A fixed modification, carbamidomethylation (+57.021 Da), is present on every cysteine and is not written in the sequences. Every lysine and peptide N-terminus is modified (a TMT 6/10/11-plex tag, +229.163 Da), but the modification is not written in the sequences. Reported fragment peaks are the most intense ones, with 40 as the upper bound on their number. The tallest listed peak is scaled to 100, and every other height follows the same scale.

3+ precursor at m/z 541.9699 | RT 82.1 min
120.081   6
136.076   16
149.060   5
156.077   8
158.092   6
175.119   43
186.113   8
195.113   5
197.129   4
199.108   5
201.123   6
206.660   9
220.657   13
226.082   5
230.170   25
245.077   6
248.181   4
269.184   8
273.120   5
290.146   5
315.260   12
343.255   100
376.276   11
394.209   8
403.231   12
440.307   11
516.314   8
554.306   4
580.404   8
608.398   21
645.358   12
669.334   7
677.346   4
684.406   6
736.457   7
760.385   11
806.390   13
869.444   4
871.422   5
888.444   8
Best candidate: LPPAQQDEIIDR
Match probability: 99%
Other possibilities: none close
PTMs: only the fixed ones; Formula: C68[13C]4H119N18[15N]O23; Calculated mass: 1622.8831 Da; Error: +2.9 ppm; Share of listed intensity explained: 69%; Cleavages seen: 10 of 11; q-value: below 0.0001; Neutral mass: 1622.888 Da; Order not shown by the fragments: P3-A4
Labelled peaks:
- 343.255: b1+
- 175.119: y1+
- 230.170: cleaved tag
- 608.398: b4+
- 315.260: a1+
- 645.358: y5+
- 403.231: y3+
- 760.385: y6+
- 440.307: b2+
- 516.314: y4+
- 888.444: y7+
- 394.209: int PPAQ
- 580.404: a4+
- 736.457: b5+
- 245.077: int DE
- 158.092: y1-NH3+
- 273.120: y2-NH3+
- 290.146: y2+
- 195.113: int PP
- 871.422: y7-NH3+

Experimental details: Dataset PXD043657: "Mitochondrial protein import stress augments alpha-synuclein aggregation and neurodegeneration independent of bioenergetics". Material from Mus musculus was analysed. Experimental condition: material: spinal cord, Triton X-100 insoluble fraction; extract: 0.5% Triton X-100 insoluble fraction. The peptides result from digestion with trypsin. The data come from Orbitrap Fusion Lumos.